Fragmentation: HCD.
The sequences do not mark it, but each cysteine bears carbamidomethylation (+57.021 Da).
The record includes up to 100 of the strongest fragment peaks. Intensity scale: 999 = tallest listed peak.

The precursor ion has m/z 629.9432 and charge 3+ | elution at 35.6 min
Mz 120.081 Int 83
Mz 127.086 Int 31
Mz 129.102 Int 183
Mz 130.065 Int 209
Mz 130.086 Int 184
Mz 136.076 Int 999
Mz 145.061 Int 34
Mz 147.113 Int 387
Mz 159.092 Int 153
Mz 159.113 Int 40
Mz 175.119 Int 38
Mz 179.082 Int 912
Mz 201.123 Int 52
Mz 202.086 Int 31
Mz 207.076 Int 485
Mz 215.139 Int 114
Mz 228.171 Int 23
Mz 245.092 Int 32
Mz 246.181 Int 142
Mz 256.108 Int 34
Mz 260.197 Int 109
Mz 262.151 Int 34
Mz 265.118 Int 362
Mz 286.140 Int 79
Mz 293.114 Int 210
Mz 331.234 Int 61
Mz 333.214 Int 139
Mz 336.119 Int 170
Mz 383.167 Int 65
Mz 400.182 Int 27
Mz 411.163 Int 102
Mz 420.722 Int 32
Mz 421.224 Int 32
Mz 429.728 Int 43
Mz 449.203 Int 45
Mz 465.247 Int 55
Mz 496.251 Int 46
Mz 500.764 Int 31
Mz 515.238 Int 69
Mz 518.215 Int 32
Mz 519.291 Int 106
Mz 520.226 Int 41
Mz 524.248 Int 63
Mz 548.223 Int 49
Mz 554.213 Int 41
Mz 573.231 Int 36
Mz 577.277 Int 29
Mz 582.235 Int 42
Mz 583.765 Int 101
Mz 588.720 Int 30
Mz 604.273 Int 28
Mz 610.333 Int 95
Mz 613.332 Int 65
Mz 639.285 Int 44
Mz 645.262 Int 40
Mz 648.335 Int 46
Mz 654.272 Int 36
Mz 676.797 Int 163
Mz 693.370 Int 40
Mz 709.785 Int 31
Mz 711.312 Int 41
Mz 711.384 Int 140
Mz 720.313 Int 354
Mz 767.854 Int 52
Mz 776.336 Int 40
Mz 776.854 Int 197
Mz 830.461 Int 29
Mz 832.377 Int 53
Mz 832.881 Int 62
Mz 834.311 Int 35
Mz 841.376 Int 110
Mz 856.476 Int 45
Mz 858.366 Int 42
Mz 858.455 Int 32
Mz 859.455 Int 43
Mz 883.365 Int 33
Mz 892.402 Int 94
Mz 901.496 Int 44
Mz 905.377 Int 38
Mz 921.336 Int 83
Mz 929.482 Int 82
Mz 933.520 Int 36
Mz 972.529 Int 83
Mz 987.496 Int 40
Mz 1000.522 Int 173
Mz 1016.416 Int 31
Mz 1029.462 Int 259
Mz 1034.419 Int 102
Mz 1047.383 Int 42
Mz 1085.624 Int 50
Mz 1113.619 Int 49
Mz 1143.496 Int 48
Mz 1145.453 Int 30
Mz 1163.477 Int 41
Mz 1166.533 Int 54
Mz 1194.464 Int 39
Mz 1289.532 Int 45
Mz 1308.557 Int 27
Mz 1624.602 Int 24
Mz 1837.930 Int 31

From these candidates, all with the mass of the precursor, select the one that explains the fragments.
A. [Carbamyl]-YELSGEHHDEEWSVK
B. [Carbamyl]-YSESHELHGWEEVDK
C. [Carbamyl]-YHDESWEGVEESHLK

A, namely [Carbamyl]-YELSGEHHDEEWSVK. In terms of matched b and y ions, the counts are 17 for A, 3 for B and 7 for C.

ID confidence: 0.99
Interpreted peaks: 129.102: y1-H2O | 130.086: y1-NH3 | 136.076: immonium Y | 145.061: int(SG) | 147.113: y1 | 159.092: immonium W | 179.082: a1 | 201.123: int(LS) | 207.076: b1 | 228.171: y2-H2O | 246.181: y2 | 333.214: y3 | 336.119: b2 | 411.163: int(SGEH) | 449.203: b3 | 515.238: y8(2+) | 519.291: y4 | 583.765: y9(2+) | 639.285: y10-H2O(2+) | 648.335: y5 | 676.797: y11(2+) | 711.312: y12-H2O(2+) | 720.313: y12(2+) | 767.854: y13-H2O(2+) | 776.854: y13(2+) | 832.377: y14-H2O(2+) | 832.881: y14-H2O(2+)+i | 841.376: y14(2+) | 892.402: y7 | 1029.462: y8 | 1166.533: y9